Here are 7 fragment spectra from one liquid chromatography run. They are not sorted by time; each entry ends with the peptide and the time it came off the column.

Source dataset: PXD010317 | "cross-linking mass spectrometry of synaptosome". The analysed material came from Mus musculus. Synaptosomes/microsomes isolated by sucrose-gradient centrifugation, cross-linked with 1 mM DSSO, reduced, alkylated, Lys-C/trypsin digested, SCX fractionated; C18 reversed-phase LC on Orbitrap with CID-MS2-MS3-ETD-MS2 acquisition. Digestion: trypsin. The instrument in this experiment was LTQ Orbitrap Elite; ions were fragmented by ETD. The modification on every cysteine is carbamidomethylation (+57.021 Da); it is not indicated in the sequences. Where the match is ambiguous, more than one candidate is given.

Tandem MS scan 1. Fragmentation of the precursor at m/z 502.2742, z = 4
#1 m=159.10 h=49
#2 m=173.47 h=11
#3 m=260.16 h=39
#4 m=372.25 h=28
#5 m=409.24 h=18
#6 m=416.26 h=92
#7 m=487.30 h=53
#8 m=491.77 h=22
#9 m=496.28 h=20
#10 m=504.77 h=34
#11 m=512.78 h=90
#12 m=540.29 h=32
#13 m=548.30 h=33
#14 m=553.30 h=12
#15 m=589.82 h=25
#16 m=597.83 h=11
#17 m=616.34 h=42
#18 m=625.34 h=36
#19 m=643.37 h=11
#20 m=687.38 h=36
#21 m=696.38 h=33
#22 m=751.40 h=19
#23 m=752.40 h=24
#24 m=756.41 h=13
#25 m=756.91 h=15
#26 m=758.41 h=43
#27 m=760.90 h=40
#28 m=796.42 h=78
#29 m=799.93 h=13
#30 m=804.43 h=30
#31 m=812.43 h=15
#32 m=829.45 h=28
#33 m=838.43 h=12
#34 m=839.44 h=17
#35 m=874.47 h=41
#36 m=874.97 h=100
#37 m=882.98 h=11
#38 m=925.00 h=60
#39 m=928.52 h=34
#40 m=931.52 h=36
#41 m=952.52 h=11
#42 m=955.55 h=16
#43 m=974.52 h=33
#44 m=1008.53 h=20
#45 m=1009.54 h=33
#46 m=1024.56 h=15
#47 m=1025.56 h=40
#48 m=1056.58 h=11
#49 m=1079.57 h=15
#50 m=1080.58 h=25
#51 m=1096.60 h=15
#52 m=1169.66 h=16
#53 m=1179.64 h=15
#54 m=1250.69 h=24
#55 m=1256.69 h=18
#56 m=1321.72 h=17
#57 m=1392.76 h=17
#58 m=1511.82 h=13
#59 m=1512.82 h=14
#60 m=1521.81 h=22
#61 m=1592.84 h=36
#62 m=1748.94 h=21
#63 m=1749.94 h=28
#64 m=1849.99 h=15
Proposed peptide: ELRAEAAAVAGLSTPGSLHR
Probability: 99%
Annotation:
- 159.10: z1
- 260.16: c2
- 409.24: z3
- 416.26: c3
- 487.30: c4
- 496.28: z4
- 504.77: z10++
- 540.29: z11++
- 553.30: z5
- 589.82: z12++
- 616.34: c5
- 625.34: z13++
- 687.38: c6
- 696.38: z15++
- 751.40: z7
- 752.40: z7+H
- 756.41: c16++
- 756.91: c16++ iso1
- 758.41: c7
- 760.90: z16++
- 796.42: z17++
- 799.93: c17++
- 829.45: c8
- 838.43: z8
- 839.44: z8+H
- 874.47: z18++
- 925.00: c19++
- 928.52: c9
- 952.52: z9+H
- 1008.53: z10
- 1009.54: z10+H
- 1024.56: y10
- 1056.58: c11
- 1079.57: z11
- 1080.58: z11+H
- 1169.66: c12
- 1179.64: z12+H
- 1250.69: z13+H
- 1256.69: c13
- 1321.72: z14+H
- 1392.76: z15+H
- 1511.82: c16
- 1512.82: c16 iso1
- 1521.81: z16+H
- 1592.84: z17+H
- 1748.94: z18+H
- 1749.94: z18+H iso1
Retention time: 90.6 min

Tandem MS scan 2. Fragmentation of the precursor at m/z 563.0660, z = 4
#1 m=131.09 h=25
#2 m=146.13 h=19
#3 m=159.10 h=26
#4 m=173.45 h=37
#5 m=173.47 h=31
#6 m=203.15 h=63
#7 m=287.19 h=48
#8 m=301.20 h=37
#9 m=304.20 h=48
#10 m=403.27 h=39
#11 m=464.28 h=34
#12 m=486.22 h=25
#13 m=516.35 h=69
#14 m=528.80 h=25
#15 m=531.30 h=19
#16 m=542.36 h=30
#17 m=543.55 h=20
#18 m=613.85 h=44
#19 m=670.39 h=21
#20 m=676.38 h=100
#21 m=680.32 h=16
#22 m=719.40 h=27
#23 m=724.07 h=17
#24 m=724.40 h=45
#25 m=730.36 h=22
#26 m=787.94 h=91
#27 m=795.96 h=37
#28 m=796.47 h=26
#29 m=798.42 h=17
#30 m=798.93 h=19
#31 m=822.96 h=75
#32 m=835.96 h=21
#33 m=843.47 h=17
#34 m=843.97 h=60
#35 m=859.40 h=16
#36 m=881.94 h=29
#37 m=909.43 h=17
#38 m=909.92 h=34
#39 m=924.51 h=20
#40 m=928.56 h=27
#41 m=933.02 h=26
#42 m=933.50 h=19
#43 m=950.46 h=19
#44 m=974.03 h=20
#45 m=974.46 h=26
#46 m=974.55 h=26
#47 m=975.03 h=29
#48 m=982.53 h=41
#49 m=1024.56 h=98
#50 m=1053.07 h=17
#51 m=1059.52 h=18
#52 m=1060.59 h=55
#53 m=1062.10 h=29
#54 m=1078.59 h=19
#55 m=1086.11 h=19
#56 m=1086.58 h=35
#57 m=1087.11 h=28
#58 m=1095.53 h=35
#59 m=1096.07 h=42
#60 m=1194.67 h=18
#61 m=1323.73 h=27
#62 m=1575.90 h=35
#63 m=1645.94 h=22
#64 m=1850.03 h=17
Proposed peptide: KGTVLCGPPPAVENASLVGVRK
Probability: 99%
Annotation:
- 131.09: z1
- 146.13: c1
- 203.15: c2
- 287.19: z2
- 304.20: c3
- 403.27: c4
- 464.28: z9++
- 516.35: c5
- 528.80: z10++
- 613.85: z12++
- 676.38: c6
- 787.94: z16++
- 798.42: c16++
- 924.51: z18++
- 928.56: z9+H
- 933.02: c19++
- 974.03: z19++
- 982.53: c20++
- 1024.56: c10
- 1053.07: z21++
- 1060.59: c21++
- 1194.67: c12
- 1323.73: c13
Retention time: 87.0 min

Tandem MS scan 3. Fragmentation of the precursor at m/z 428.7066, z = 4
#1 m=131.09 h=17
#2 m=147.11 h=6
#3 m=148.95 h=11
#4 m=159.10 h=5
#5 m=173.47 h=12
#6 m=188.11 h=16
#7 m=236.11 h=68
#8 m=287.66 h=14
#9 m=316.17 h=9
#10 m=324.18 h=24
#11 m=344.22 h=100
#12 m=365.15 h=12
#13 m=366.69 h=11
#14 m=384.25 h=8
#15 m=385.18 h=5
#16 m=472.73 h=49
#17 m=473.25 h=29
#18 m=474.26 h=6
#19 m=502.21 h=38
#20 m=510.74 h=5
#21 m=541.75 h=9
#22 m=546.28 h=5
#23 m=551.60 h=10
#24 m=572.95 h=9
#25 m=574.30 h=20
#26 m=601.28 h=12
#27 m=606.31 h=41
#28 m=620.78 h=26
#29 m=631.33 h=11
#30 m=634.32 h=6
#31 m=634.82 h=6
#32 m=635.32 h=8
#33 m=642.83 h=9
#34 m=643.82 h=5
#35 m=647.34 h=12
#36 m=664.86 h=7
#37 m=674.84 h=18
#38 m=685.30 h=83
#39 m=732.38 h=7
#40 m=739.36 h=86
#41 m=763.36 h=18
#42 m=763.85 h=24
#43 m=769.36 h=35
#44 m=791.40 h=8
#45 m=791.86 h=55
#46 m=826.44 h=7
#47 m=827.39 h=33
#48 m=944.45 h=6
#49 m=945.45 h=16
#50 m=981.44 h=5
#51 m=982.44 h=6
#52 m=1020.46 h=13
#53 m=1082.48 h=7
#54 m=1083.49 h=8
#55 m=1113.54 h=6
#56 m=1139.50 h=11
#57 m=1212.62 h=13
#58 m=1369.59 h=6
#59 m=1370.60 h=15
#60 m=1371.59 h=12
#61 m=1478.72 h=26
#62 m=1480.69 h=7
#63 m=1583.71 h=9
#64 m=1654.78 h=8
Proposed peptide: SMEHVAPDPTGTERGK
Probability: 99%
Annotation:
- 131.09: z1
- 147.11: y1
- 188.11: z2
- 236.11: c2
- 287.66: z5++
- 316.17: z6++
- 344.22: z3
- 365.15: c3
- 366.69: z7++
- 385.18: c7++
- 472.73: z9++
- 502.21: c4
- 541.75: c10++
- 574.30: z5
- 601.28: c5
- 606.31: z12++
- 620.78: c12++
- 631.33: z6
- 674.84: z13++
- 685.30: c13++
- 732.38: z7
- 739.36: z14++
- 763.36: c14++
- 763.85: c14++ iso1
- 769.36: c7
- 791.86: c15++
- 944.45: z9
- 981.44: c9
- 982.44: c9 iso1
- 1082.48: c10
- 1083.49: c10 iso1
- 1139.50: c11
- 1212.62: z12+H
- 1369.59: c13
- 1478.72: z14+H
Retention time: 40.5 min

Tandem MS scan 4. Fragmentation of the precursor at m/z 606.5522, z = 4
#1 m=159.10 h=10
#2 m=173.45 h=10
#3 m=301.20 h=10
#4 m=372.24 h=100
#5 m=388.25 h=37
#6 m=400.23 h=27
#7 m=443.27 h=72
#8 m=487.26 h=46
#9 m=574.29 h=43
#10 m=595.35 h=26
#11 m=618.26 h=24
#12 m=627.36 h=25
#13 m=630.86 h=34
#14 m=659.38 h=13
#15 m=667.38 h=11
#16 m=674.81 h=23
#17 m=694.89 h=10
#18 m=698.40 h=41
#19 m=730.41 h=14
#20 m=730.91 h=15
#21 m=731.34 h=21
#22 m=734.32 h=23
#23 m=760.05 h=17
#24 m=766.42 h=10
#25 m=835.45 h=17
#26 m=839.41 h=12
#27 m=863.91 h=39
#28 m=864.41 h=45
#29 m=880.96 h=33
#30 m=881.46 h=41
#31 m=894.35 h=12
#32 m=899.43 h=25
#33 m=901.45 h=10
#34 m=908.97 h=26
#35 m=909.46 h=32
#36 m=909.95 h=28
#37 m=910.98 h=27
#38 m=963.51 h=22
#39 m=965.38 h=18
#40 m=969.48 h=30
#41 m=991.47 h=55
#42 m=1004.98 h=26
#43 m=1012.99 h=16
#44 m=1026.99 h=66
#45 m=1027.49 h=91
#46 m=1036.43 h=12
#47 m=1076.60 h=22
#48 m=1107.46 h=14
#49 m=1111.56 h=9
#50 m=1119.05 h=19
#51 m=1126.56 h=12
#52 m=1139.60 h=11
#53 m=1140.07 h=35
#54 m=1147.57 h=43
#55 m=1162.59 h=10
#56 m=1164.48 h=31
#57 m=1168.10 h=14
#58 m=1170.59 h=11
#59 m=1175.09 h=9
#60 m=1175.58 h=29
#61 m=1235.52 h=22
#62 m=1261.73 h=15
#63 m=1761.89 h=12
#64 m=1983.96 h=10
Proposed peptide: ERPSSCCAAAGALLQHASPAALGK
Probability: 99%
Annotation:
- 301.20: z3
- 372.24: z4
- 388.25: y4
- 400.23: c3
- 443.27: z5
- 487.26: c4
- 574.29: c5
- 595.35: z12++
- 618.26: c12++
- 627.36: z7
- 630.86: z13++
- 659.38: z14++
- 674.81: c13++
- 694.89: z15++
- 698.40: z8
- 730.41: z16++
- 730.91: z16++ iso1
- 734.32: c6
- 760.05: z23+++
- 835.45: z9
- 863.91: c16++
- 864.41: c16++ iso1
- 894.35: c7
- 899.43: c17++
- 963.51: z10
- 969.48: z20++
- 991.47: c19++
- 1012.99: z21++
- 1026.99: c20++
- 1027.49: c20++ iso1
- 1036.43: c9
- 1076.60: z11
- 1107.46: c10
- 1119.05: c22++
- 1147.57: c23++
- 1164.48: c11
- 1235.52: c12
- 1261.73: z13+H
Retention time: 92.8 min

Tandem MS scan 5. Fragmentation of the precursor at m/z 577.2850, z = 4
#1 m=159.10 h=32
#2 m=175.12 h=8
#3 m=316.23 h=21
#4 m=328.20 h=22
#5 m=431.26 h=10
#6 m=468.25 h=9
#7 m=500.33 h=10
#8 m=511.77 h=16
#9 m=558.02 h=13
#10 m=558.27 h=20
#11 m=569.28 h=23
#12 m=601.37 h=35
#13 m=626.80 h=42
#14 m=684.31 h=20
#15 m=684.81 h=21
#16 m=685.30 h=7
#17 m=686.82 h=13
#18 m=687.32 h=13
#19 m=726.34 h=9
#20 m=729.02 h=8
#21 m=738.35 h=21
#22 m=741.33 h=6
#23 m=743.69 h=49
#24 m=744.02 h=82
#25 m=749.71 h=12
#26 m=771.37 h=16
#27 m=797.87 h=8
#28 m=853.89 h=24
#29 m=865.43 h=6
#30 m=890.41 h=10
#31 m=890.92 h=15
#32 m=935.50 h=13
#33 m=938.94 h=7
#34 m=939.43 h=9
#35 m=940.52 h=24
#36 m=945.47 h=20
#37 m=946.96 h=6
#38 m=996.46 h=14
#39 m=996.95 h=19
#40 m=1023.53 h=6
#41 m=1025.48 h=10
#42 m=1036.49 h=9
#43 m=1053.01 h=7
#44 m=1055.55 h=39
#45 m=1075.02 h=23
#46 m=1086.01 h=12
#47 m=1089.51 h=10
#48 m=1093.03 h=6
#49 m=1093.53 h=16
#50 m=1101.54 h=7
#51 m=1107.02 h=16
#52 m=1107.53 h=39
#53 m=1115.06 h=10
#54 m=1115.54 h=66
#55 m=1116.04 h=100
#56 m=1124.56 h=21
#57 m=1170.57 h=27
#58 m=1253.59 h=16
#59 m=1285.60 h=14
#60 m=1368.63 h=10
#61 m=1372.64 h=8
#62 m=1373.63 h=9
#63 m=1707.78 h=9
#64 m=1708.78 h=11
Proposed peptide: IKGDIGQPNDDDSAPLVHCVR
Probability: 99%
Annotation:
- 159.10: z1
- 175.12: y1
- 316.23: c3
- 431.26: c4
- 468.25: z8++
- 511.77: z9++
- 569.28: z10++
- 601.37: c6
- 626.80: z11++
- 684.31: z12++
- 684.81: z12++ iso1
- 686.82: c13++
- 687.32: c13++ iso1
- 726.34: z20+++
- 741.33: z13++
- 853.89: z15++
- 935.50: z8
- 938.94: z17++
- 940.52: c9
- 945.47: c18++
- 996.46: z18++
- 996.95: z18++ iso1
- 1023.53: z9+H
- 1025.48: c19++
- 1055.55: c10
- 1075.02: c20++
- 1170.57: c11
- 1253.59: z11+H
- 1285.60: c12
- 1368.63: z12+H
- 1372.64: c13
- 1707.78: z15+H
- 1708.78: z15+H iso1
Retention time: 70.7 min

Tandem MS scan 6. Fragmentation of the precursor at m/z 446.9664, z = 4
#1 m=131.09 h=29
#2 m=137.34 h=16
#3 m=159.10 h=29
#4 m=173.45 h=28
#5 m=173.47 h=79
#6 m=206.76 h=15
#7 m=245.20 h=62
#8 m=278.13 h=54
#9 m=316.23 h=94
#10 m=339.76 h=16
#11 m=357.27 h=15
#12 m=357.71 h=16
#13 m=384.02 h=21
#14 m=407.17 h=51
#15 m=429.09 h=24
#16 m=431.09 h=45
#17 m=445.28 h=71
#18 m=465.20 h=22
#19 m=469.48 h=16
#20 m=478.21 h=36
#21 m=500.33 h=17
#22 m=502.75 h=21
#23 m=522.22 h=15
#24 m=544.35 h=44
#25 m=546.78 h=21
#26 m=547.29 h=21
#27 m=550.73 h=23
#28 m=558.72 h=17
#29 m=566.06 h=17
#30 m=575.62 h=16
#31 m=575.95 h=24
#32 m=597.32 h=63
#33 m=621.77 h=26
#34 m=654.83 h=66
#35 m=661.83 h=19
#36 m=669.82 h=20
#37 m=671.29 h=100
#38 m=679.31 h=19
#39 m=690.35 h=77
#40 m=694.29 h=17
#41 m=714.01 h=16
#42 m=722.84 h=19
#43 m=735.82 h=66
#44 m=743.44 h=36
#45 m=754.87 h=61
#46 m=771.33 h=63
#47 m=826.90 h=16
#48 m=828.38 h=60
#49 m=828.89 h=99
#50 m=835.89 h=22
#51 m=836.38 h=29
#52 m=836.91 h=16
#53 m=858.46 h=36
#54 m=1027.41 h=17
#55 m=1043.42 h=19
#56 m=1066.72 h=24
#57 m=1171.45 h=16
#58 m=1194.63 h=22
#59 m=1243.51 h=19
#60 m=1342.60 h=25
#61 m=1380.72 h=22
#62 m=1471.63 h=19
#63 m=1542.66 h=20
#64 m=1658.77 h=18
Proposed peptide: VKAEVAAGDHPTDAEM(+15.99)K
Probability: 99%
Annotation:
- 131.09: z1
- 245.20: c2
- 278.13: z2
- 316.23: c3
- 407.17: z3
- 445.28: c4
- 478.21: z4
- 522.22: z9++
- 544.35: c5
- 546.78: c11++
- 547.29: c11++ iso1
- 550.73: z10++
- 597.32: c12++
- 621.77: z12++
- 654.83: c13++
- 671.29: z13++
- 690.35: c14++
- 694.29: z6
- 735.82: z14++
- 743.44: c8
- 754.87: c15++
- 771.33: z15++
- 828.38: c16++
- 828.89: c16++ iso1
- 858.46: c9
- 1043.42: z9
- 1342.60: z13+H
- 1471.63: z14+H
- 1542.66: z15+H
Retention time: 31.4 min

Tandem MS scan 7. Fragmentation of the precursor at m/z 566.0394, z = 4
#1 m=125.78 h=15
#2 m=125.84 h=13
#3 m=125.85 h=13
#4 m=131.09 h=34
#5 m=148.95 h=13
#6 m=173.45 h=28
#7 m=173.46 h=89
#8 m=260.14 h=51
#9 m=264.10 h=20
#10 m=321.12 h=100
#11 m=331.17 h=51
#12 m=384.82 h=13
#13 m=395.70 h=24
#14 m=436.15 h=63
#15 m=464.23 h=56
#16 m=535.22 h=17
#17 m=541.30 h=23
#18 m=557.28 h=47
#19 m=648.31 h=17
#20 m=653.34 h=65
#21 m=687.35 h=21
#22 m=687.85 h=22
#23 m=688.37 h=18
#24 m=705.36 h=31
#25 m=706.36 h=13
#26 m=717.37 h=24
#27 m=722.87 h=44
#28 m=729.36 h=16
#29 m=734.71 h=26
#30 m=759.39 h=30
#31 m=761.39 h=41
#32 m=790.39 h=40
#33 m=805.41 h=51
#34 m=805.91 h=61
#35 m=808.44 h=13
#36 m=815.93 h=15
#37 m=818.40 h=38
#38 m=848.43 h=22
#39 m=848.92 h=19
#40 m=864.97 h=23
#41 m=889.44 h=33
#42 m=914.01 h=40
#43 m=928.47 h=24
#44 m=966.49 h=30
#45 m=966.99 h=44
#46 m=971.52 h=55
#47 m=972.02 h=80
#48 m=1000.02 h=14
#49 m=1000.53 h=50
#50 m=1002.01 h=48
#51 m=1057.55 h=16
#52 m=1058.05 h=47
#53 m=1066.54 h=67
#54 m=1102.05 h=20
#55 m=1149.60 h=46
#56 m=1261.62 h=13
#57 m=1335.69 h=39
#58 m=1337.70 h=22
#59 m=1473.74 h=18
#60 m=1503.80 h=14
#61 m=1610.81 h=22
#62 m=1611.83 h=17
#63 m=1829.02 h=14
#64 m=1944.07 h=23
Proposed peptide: MDGDVIIGALFSVHHQPPAEK
Probability: 99%
Annotation:
- 131.09: z1
- 260.14: z2
- 264.10: c2
- 321.12: c3
- 331.17: z3
- 395.70: z7++
- 436.15: c4
- 464.23: z8++
- 535.22: c5
- 541.30: y5
- 557.28: z10++
- 648.31: c6
- 653.34: z6
- 687.35: z12++
- 687.85: z12++ iso1
- 705.36: z20+++
- 722.87: z13++
- 761.39: c7
- 790.39: z7
- 805.41: c15++
- 805.91: c15++ iso1
- 818.40: c8
- 889.44: c9
- 914.01: z17++
- 966.49: c18++
- 966.99: c18++ iso1
- 971.52: z18++
- 972.02: z18++ iso1
- 1000.02: z19++
- 1002.01: c19++
- 1057.55: z20++
- 1066.54: c20++
- 1149.60: c11
- 1335.69: c13
Retention time: 137.1 min